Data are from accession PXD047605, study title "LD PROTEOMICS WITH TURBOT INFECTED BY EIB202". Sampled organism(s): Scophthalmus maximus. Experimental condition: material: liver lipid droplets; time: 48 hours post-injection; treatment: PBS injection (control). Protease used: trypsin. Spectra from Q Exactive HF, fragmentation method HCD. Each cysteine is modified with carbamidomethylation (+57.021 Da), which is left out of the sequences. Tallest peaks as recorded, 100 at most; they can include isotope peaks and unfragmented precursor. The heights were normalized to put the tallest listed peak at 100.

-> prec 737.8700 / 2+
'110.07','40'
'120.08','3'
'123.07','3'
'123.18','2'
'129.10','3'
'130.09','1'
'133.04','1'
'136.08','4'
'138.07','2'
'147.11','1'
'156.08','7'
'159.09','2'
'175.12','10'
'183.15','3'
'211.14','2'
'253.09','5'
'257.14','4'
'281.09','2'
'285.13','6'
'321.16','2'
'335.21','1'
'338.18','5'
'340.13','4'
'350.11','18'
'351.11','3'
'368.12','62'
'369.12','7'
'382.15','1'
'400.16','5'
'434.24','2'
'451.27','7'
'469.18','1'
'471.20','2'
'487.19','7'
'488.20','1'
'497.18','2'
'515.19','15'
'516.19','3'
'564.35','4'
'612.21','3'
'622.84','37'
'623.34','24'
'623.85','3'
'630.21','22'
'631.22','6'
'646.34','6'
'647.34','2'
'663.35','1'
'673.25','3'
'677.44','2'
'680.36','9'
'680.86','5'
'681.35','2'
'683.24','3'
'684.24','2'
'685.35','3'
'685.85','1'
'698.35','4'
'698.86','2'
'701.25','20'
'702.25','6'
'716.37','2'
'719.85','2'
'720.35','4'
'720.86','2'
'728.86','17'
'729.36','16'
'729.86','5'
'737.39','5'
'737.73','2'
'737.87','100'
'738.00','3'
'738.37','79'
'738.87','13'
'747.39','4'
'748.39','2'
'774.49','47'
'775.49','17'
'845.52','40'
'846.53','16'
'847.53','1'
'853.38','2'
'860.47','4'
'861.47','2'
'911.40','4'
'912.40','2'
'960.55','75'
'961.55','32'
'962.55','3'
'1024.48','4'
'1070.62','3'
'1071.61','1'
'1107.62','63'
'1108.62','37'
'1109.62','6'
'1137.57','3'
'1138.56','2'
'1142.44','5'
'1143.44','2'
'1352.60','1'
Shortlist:
#1 DDHFDAPIILYR (confidence 0.99)
Modified residues: none
Molecular formula: C68H99N17O20
Theoretical neutral mass: 1473.7252 Da
Precursor error: +0.1 ppm
Matched intensity: 90%
Measured neutral mass: 1473.725 Da
Ion assignments:
110.07 immonium H
120.08 immonium F
136.08 immonium Y
175.12 y1
183.15 internal PI-CO
211.14 internal PI
253.09 internal DH
257.14 internal HF-CO
285.13 internal HF
321.16 y2-NH3
338.18 y2
340.13 a3
350.11 b3-H2O
368.12 b3
369.12 b3 13C
400.16 internal DHF
434.24 y3-NH3
451.27 y3
471.20 internal HFDA
487.19 a4
488.20 a4 13C
497.18 b4-H2O
515.19 b4
516.19 b4 13C
564.35 y4
612.21 b5-H2O
622.84 y10^2
623.34 y10^2 13C
623.85 y10^2 13C2
630.21 b5
631.22 b5 13C
673.25 a6
677.44 y5
680.36 y11^2
680.86 y11^2 13C
683.24 b6-H2O
684.24 b6-H2O 13C
701.25 b6
702.25 b6 13C
728.86 parent-H2O^2
729.36 parent-H2O^2 13C
729.86 parent-H2O^2 13C2
737.87 parent^2
738.37 parent^2 13C
738.87 parent^2 13C2
774.49 y6
775.49 y6 13C
845.52 y7
846.53 y7 13C
847.53 y7 13C2
911.40 b8
912.40 b8 13C
960.55 y8
961.55 y8 13C
962.55 y8 13C2
1024.48 b9
1107.62 y9
1108.62 y9 13C
1109.62 y9 13C2
1137.57 b10